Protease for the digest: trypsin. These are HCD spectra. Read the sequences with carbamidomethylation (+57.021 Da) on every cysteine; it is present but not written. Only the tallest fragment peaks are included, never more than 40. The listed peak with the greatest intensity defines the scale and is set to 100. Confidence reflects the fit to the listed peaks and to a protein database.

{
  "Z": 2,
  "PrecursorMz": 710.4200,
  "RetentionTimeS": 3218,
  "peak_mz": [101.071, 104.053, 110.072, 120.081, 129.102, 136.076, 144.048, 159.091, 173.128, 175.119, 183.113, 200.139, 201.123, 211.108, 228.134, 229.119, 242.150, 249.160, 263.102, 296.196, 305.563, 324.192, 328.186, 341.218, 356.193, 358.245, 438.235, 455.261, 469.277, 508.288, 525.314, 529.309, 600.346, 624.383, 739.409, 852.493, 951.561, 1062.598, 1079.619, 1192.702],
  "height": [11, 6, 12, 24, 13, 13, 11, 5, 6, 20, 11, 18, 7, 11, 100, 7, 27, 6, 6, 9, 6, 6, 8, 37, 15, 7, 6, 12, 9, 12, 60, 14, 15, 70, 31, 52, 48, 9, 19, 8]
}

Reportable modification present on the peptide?
Nope.

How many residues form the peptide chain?
13 residues.

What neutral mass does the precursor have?
1418.825 Da = 2 × (m/z − 1.00728).

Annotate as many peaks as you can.
175.119	y(1)
525.314	y(5)
624.383	y(6)
739.409	y(7)
852.493	y(8)
951.561	y(9)
1079.619	y(10)
1192.702	y(11)
228.134	b(2)
341.218	b(3)
469.277	b(4)
508.288	y(5)-NH3
1062.598	y(10)-NH3
211.108	b(2)-NH3
324.192	b(3)-NH3
200.139	a(2)
201.123	int(ID-CO)
229.119	int(ID)
242.150	int(LQ)
328.186	int(VID)
356.193	int(NLQ)
455.261	int(NLQV)
101.071	Q immonium

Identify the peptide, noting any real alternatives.
- INLQVIDVPGPVR - 0.99

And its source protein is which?
Titin (Ttn, A2ASS6), residues 14871 to 14883.